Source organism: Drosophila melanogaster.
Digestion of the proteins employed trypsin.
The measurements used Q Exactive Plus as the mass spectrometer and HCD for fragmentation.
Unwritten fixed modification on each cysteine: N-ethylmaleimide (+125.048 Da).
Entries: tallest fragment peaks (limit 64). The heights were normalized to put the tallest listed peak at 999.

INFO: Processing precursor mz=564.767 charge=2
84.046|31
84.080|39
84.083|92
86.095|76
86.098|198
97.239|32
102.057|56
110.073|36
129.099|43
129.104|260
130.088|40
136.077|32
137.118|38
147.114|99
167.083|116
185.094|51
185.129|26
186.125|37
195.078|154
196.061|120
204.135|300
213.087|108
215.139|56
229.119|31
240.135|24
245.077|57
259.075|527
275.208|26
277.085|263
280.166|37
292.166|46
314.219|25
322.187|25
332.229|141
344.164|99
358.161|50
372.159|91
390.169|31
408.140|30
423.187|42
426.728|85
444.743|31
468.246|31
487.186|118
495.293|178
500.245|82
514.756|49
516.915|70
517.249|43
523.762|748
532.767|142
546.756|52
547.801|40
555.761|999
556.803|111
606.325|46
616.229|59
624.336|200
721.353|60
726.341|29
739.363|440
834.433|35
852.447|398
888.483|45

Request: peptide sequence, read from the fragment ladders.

Precursor record: m/z 564.767 | charge 2+ | neutral mass 1127.519 Da.

The y series is read from the C-terminus and starts from water plus a proton (19.018):
y1 147.114: +128.096 = K
y2 204.135: +57.021 = G
y3 332.229: +128.094 = K
y4 495.293: +163.064 = Y
y5 624.336: +129.043 = E
y6 739.363: +115.027 = D
y7 852.447: +113.084 = L/I
Between the last y ion and the whole peptide (MH+): 276.08 = a mass that would fit E + M(+15.99)

b ladder, read from the N-terminal end, beginning with a proton (1.007):
b2 277.085: +276.078 = a mass that would fit E + M(+15.99)
b3 390.169: +113.084 = L/I

From these steps alone: (276.078 Da)LDEYKGK. Leu and Ile weigh the same, so both are written L.

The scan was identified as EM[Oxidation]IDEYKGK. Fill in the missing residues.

Gap 276.078 -> EM[Oxidation] (276.078)
The peptide's calculated mass is 1127.517 Da.

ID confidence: 99%
Assignments:
147.11	y1
204.14	y2
332.23	y3
495.29	y4
624.34	y5
739.36	y6
852.45	y7
426.73	y7^2
500.25	y8^2
277.09	b2
390.17	b3
129.10	y1-H2O
130.09	y1-NH3
186.13	y2-H2O
314.22	y3-H2O
606.33	y5-H2O
721.35	y6-H2O
834.43	y7-H2O
468.25	y8-CH4SO^2
213.09	b2-CH4SO
259.08	b2-H2O
372.16	b3-H2O
487.19	b4-H2O
616.23	b5-H2O
102.06	a1
532.77	p-CH4SO^2
555.76	p-H2O^2
229.12	ID internal
245.08	DE internal
292.17	YK internal
358.16	IDE internal
408.14	DEY internal
84.08	K-NH3 immonium
86.10	L/I immonium
136.08	Y immonium